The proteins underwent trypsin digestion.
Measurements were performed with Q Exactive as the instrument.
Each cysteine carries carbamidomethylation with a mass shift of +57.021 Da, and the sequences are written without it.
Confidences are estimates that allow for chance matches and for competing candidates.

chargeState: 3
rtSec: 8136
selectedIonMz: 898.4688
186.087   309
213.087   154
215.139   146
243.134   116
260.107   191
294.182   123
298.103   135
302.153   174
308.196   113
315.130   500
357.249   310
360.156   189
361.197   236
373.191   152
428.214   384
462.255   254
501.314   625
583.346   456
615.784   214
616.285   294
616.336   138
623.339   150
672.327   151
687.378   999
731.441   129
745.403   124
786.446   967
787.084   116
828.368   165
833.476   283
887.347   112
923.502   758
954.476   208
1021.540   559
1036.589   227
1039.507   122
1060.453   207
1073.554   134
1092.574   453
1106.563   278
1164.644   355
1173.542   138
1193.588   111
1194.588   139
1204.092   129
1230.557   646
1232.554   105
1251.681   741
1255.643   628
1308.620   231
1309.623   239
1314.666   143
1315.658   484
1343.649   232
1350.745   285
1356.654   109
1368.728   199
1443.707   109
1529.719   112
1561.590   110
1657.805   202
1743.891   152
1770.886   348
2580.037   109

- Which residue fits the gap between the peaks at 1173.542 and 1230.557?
  The separation is 57.015, consistent with glycine (G) at residue mass 57.021.

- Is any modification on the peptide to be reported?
  No modifications to list.

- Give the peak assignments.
  501.314 y4 | 616.336 y5 | 687.378 y6 | 786.446 y7 | 923.502 y8 | 462.255 y8 2+ | 1036.589 y9 | 1164.644 y11 | 1251.681 y12 | 1350.745 y13 | 260.107 b2 | 616.285 b5 | 828.368 b7 | 1060.453 b9 | 1173.542 b10 | 1230.557 b11 | 615.784 b11 2+ | 1343.649 b12 | 672.327 b12 2+ | 1657.805 b16 | 1770.886 b17 | 954.476 b18 2+ | 1194.588 b23-H2O 2+ | 213.087 int. PD

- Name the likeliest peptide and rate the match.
  MQAERPDTMLGIVSGALHVADVNLR
Assignment confidence: near certain, 99%
Probably mixed in: GIMALDSPYTGIVDWR (2+, m/z 897.45): 302.153 b3 | 361.197 y2 | 373.191 b4 | 745.403 y6 | 1106.563 y9 | 1193.588 y10 | 1308.620 y11